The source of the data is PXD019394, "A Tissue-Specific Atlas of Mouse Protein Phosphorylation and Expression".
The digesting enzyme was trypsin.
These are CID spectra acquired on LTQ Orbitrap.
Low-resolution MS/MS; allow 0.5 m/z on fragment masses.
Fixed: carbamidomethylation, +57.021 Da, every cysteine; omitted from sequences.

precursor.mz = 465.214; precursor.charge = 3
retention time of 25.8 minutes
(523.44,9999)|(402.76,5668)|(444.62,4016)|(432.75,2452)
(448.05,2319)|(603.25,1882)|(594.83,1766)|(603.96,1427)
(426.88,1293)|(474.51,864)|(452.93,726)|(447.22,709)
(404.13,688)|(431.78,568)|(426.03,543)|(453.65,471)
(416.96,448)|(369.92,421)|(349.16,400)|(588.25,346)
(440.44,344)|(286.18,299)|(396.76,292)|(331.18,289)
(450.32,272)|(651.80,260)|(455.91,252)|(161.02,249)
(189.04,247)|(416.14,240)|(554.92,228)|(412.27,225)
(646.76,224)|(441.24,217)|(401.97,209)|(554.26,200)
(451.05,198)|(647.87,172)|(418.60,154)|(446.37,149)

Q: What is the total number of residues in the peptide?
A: Length: 13 residues.

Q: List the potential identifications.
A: TSCPPLS(ph)PGKGGR
Certainty: high, 99%

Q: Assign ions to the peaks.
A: 189.04 [b2], 286.18 [y6^2+], 331.18 [b3-H2O], 349.16 [b3], 402.76 [y11^3+], 432.75 [prec-H3PO4^3+], 440.44 [b9-H3PO4^2+], 474.51 [y5 or y10-H3PO4^2+], 523.44 [y10^2+], 603.25 [y11^2+]

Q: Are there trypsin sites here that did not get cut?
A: It contains 1, located after K10.

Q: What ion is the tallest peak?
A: m/z 523.44 is identified as y10^2+, representing the last 10 residues (PPLSPGKGGR), charge 2+.